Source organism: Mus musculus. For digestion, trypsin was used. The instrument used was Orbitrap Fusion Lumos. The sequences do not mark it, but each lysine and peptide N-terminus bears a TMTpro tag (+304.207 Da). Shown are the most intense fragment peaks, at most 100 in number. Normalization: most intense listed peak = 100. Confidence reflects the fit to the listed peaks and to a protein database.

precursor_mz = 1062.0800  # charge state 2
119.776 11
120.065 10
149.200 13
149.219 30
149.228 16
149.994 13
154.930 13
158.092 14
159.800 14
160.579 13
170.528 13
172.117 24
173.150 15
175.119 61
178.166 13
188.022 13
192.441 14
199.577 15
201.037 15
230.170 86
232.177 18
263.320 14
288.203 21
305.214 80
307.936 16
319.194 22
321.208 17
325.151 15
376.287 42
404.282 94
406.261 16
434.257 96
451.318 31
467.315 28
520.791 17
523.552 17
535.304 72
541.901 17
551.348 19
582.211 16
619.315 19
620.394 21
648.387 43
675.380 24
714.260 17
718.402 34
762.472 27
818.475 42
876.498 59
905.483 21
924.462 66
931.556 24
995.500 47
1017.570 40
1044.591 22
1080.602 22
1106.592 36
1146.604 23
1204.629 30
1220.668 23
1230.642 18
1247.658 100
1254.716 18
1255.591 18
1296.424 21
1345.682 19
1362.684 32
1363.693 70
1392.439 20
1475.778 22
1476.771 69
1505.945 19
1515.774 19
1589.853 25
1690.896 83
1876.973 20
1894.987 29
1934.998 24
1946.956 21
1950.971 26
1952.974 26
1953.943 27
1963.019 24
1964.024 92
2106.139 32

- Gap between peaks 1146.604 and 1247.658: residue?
  A residue mass of 101.048, that of threonine (T), matches the observed gap of 101.054.

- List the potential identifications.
  ETLLDTELASAAAGTSLR, near certain

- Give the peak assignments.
  y1-NH3+ = 158.092 | y1+ = 175.119 | y2+ = 288.203 | intact tag = 305.214 | a1+ = 406.261 | b1+ = 434.257 | b2+ = 535.304 | a3+ = 620.394 | b3+ = 648.387 | y7+ = 675.380 | b5+ = 876.498 | y11+ = 1017.570 | b7+ = 1106.592 | y12+ = 1146.604 | y13-NH3+ = 1230.642 | y13+ = 1247.658 | y14+ = 1362.684 | y15+ = 1475.778

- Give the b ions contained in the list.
  b1, b2, b3, b5 and b7.